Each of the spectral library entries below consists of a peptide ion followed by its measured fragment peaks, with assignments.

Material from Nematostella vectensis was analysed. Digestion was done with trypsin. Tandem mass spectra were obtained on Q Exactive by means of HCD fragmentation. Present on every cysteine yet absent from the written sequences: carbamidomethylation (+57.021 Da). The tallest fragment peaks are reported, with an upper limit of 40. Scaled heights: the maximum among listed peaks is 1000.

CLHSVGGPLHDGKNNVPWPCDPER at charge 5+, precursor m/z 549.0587
[201.110 92] y3²⁺;
[223.108 65];
[246.127 104] a2;
[256.144 119] PW-CO internal;
[284.139 179] PW internal;
[304.161 62] y2;
[373.118 143] PCD internal;
[384.188 49] y3-NH3;
[387.166 194] y6²⁺;
[401.214 1000] y3;
[411.179 105] b3;
[486.244 60];
[498.212 52] b4;
[516.241 203] y4;
[529.764 45] b10²⁺;
[551.264 55];
[553.278 92];
[556.612 41];
[556.939 75];
[561.937 58];
[579.269 42] b5-H2O;
[580.289 62];
[585.629 120];
[594.961 100] b17³⁺;
[600.300 63];
[609.631 77];
[618.315 58];
[623.966 58];
[642.315 62];
[647.658 222];
[651.315 68];
[656.988 130] b18³⁺;
[676.271 229] y5;
[711.321 74] b7;
[773.324 409] y6;
[775.319 48];
[843.412 63] b16²⁺;
[846.427 41];
[921.462 59] b9;
[1056.460 59] y8
Estimated probability: 99%